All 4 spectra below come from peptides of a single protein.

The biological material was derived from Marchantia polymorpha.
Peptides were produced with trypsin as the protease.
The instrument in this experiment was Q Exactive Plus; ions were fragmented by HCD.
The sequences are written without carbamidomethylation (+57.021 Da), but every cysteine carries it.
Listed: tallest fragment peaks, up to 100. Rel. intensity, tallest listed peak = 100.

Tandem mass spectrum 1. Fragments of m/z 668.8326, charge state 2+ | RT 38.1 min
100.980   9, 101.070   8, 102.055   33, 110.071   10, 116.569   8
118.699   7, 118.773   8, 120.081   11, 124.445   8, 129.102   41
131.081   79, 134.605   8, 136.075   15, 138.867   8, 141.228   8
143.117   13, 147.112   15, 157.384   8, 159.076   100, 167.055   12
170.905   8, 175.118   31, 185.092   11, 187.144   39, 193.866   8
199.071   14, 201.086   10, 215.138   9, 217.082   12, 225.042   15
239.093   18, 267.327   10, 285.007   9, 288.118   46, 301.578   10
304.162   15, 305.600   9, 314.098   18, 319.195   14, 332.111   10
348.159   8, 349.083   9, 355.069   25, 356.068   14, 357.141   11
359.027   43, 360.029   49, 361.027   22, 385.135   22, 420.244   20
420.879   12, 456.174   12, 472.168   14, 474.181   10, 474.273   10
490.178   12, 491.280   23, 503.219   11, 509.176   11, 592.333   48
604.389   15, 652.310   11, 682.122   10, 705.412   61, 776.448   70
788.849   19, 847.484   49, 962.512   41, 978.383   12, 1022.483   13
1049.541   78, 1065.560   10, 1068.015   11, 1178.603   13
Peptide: SAESDAALTATTAK
Confidence: secure
Identified fragments: [(159.076, "b2"), (131.081, "a2"), (1049.541, "y11"), (776.448, "y8"), (705.412, "y7"), (847.484, "y9"), (592.333, "y6"), (288.118, "b3"), (962.512, "y10"), (129.102, "y1-H2O"), (187.144, "int. LT-CO"), (102.055, "E immonium"), (491.280, "y5"), (420.244, "y4"), (147.112, "y1"), (472.168, "b5-H2O"), (199.071, "int. ES-H2O"), (319.195, "y3"), (217.082, "int. ES"), (490.178, "b5"), (357.141, "b4-H2O"), (201.086, "int. AE"), (215.138, "int. LT")]

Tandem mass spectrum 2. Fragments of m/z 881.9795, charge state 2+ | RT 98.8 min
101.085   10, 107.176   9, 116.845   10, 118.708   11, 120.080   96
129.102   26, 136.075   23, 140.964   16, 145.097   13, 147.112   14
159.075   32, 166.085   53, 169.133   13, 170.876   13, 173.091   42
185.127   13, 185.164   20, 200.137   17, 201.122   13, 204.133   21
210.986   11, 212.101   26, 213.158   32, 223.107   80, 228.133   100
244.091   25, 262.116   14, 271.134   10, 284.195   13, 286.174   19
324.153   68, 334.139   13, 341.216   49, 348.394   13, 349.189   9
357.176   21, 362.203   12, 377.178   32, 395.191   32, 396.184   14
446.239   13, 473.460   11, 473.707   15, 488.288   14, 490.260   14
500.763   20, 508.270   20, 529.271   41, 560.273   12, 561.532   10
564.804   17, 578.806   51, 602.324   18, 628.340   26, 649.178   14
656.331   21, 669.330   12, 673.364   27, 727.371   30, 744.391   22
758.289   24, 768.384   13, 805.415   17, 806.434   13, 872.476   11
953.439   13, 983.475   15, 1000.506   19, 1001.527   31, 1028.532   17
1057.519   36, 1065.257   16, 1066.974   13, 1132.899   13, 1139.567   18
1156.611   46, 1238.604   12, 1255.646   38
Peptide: INIFNAAQQGVVIATGF
Confidence: secure
Identified fragments: [(228.133, "b2"), (120.080, "F immonium"), (223.107, "y2"), (324.153, "y3"), (166.085, "y1"), (341.216, "b3"), (1156.611, "b11"), (173.091, "int. AT"), (1057.519, "b10"), (377.178, "y4-H2O"), (213.158, "int. VI"), (159.075, "int. TG"), (395.191, "y4"), (1001.527, "y10-H2O"), (727.371, "b7-NH3"), (673.364, "b6"), (744.391, "b7"), (656.331, "b6-NH3"), (185.164, "int. VI-CO"), (508.270, "y5"), (1000.506, "b9"), (286.174, "int. IAT"), (1139.567, "b11-NH3"), (602.324, "b5"), (200.137, "a2"), (983.475, "b9-NH3"), (488.288, "b4"), (490.260, "y5-H2O"), (262.116, "int. FN"), (446.239, "int. IFNA"), (284.195, "int. VIA"), (145.097, "int. AT-CO"), (185.127, "int. IA"), (872.476, "b8")]

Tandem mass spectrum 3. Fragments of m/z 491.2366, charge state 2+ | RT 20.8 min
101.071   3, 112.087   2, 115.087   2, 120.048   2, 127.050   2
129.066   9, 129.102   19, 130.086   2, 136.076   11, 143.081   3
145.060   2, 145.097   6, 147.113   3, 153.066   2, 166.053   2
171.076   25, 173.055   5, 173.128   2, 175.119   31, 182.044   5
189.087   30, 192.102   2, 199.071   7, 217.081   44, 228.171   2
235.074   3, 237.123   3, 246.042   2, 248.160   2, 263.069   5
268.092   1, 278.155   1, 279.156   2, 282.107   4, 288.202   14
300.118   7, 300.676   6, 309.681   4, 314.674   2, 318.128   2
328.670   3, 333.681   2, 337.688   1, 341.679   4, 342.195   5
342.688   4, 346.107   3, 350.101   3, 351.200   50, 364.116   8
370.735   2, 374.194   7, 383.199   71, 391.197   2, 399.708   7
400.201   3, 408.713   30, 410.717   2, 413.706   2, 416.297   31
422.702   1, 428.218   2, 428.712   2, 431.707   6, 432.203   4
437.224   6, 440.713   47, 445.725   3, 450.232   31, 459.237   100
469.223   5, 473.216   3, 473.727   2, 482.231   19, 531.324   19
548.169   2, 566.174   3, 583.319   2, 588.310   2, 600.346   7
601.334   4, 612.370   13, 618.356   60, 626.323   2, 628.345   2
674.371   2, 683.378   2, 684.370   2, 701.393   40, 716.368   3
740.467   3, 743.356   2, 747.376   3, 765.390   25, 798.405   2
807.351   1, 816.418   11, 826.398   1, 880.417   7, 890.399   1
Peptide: TDM[Oxidation]SDKLR
Confidence: secure
Identified fragments: [(459.237, "prec-CH4SO 2+"), (383.199, "y6 2+"), (618.356, "y5"), (351.200, "y6-CH4SO 2+"), (440.713, "y7 2+"), (217.081, "b2"), (701.393, "y6-CH4SO"), (175.119, "y1"), (416.297, "y3"), (408.713, "y7-CH4SO 2+"), (189.087, "a2"), (765.390, "y6"), (482.231, "prec-H2O 2+"), (531.324, "y4"), (288.202, "y2"), (816.418, "y7-CH4SO"), (364.116, "b3"), (199.071, "b2-H2O"), (374.194, "y6-H2O 2+"), (600.346, "y5-H2O"), (880.417, "y7"), (300.118, "b3-CH4SO"), (431.707, "y7-H2O 2+"), (300.676, "y5-H2O 2+"), (263.069, "int. DM[Oxidation]"), (432.203, "y7-NH3 2+"), (309.681, "y5 2+"), (601.334, "y5-NH3"), (747.376, "y6-H2O"), (235.074, "int. M[Oxidation]S"), (346.107, "b3-H2O"), (566.174, "b5"), (350.101, "int. DM[Oxidation]S"), (743.356, "b7-CH4SO"), (112.087, "R-NH3 immonium"), (548.169, "b5-H2O"), (807.351, "b7")]

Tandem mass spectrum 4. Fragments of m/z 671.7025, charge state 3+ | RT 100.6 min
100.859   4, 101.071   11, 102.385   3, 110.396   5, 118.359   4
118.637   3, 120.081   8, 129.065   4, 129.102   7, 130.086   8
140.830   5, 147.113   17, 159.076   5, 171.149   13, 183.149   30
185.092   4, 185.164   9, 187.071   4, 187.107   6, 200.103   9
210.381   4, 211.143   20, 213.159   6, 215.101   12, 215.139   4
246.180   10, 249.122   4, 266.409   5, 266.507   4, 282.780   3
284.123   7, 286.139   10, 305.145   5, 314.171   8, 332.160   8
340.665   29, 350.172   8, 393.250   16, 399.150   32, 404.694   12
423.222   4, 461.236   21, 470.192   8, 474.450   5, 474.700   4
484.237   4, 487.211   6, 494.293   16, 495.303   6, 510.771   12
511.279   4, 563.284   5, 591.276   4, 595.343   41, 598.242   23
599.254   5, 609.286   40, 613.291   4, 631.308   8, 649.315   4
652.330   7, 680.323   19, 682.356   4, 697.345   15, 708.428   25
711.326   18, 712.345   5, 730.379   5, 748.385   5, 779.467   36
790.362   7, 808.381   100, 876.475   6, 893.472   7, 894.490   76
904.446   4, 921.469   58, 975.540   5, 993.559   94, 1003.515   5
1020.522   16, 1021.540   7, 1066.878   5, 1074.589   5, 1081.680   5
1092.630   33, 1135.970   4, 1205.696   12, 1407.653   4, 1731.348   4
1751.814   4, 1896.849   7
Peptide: PLPDADAQLVVDALTTFVK
Confidence: secure
Identified fragments: [(808.381, "b8"), (993.559, "y9"), (894.490, "y8"), (921.469, "b9"), (595.343, "y5"), (609.286, "b6"), (779.467, "y7"), (1092.630, "y10"), (399.150, "int. PDAD"), (183.149, "a2"), (708.428, "y6"), (598.242, "int. PDADAQ"), (211.143, "b2"), (680.323, "b7"), (147.113, "y1"), (1020.522, "b10"), (393.250, "y3"), (494.293, "y4"), (215.101, "int. VD"), (1205.696, "y11"), (101.071, "Q immonium"), (246.180, "y2"), (286.139, "int. VDA"), (185.164, "int. LV-CO"), (200.103, "int. AQ"), (120.081, "F immonium"), (332.160, "int. TTF-H2O"), (350.172, "int. TTF"), (314.171, "int. VVD"), (130.086, "y1-NH3"), (893.472, "y17-NH3 2+"), (284.123, "int. PDA"), (790.362, "b8-H2O"), (652.330, "a7"), (129.102, "y1-H2O"), (213.159, "int. LV"), (187.107, "int. VD-CO"), (876.475, "y8-H2O"), (1003.515, "b10-NH3"), (975.540, "y9-H2O"), (159.076, "int. DA-CO"), (423.222, "b4"), (591.276, "b6-H2O"), (187.071, "int. DA"), (904.446, "b9-NH3"), (215.139, "int. LT"), (249.122, "int. TF")]

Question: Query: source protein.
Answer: Uncharacterized protein (MARPO_0112s0050, A0A2R6WC40).

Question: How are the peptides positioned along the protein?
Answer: TDMSDKLR (222-229), INIFNAAQQGVVIATGF (235-251), PLPDADAQLVVDALTTFVK (272-290), SAESDAALTATTAK (536-549).

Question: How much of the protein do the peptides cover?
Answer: The covered part amounts to 58 of 1076 residues (5%).